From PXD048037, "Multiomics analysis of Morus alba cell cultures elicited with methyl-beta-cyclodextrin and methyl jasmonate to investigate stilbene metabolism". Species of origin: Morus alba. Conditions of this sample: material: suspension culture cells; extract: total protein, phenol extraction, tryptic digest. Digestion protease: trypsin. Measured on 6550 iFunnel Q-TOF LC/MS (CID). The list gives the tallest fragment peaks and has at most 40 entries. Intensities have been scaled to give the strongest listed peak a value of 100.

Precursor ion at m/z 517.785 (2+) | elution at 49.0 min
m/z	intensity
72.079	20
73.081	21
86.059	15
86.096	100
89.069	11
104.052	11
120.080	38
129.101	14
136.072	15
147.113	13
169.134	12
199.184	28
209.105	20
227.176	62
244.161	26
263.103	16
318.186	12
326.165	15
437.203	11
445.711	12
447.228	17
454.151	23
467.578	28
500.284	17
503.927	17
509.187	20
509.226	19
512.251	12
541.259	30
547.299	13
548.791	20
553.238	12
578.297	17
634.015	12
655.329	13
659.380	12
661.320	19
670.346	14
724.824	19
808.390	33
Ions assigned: 447.228 is y4; 661.320 is y6; 808.390 is y7; 227.176 is b2; 659.380 is b6; 199.184 is a2; 72.079 is immonium V; 86.096 is immonium L/I; 120.080 is immonium F
Matches: {"ILFDVANSR": "very high, 98%"}
PTMs: none
Monoisotopic mass: 1033.5556 Da
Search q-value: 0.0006
Protein match: Aspartic proteinase nepenthesin-1 (L484_007711, W9S5L1)
Protein positions: 422-430
Measured neutral mass: 1033.555 Da